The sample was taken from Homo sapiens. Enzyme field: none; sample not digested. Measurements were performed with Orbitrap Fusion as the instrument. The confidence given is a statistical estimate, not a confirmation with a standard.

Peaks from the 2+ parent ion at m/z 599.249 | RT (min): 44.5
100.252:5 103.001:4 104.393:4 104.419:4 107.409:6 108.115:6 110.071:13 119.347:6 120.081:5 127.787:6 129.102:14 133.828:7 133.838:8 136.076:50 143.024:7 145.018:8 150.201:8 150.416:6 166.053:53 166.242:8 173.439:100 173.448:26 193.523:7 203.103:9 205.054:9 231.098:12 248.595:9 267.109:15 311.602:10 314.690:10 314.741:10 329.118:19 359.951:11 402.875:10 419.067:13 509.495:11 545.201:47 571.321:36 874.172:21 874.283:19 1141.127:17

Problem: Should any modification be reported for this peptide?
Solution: Yes, list oxidation on M9.

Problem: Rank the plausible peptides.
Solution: HEYDPINYM(ox), probability 99%

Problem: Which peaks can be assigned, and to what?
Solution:
ion	m/z
y1 +M(ox)	166.05
y2 +Y	329.12
b2 +HE	267.11
b4 +YD	545.20
imm H	110.07
imm Y	136.08

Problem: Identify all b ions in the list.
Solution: b2 and b4.

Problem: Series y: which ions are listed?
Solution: y1 and y2.

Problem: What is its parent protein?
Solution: E3 ubiquitin-protein ligase RBBP6 (RBBP6, Q7Z6E9), residues 140 to 148.

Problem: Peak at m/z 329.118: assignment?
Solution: The annotation at m/z 329.118 is y2, which stands for the last 2 residues (YM), charge 1+.